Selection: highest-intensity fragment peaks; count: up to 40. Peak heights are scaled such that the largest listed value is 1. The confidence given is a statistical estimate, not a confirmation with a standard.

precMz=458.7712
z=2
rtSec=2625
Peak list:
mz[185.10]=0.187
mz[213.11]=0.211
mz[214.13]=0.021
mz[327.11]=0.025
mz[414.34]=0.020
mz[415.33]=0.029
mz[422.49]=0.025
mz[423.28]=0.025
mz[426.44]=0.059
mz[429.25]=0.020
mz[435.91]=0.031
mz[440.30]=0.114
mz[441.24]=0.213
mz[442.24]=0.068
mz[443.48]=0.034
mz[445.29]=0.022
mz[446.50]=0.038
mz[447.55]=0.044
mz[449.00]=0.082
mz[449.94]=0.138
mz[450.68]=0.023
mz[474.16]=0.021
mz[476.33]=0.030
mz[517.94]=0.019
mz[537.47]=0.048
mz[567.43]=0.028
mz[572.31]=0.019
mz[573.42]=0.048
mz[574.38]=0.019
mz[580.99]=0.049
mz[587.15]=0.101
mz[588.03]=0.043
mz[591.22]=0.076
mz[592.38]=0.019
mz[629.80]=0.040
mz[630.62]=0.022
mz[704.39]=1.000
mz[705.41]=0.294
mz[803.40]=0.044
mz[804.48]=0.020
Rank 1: IVIDSLEK
Confidence: almost certain
Mods: none
Chemical formula: C41H73N9O14
Monoisotopic mass: 915.5277 Da
Matched intensity: 68%
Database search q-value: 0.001
Measured neutral mass: 915.528 Da
Marked peaks: {"y4": 476.33, "y5": 591.22, "y6": 704.39, "y7": 803.40, "b2": 213.11, "b4": 441.24, "a2": 185.10, "p-H2O^2+": 449.94, "b4 13C": 442.24, "y5 13C": 592.38, "y6 13C": 705.41, "y7 13C": 804.48}

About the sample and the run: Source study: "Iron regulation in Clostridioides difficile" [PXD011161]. Source species: Clostridioides difficile 050-P50-2011. Cells lysed by sonication in urea/thiourea/CHAPS buffer, acetone precipitation, SDS-PAGE with lanes cut into 10 slices, in-gel trypsin digestion; nanoLC (self-packed C18, 80 min acetic acid/acetonitrile gradient) on an Orbitrap Elite. Conditions of this sample: material: cells (cytoplasmic proteome); genotype: wild type; treatment: low iron; dose: 0.2 µM iron; time: exponential growth phase; medium: Clostridium difficile minimal medium (CDMM). The sample was digested using trypsin. These are CID spectra acquired on LTQ Orbitrap Elite. Expect fragment mass errors of up to 0.5 m/z.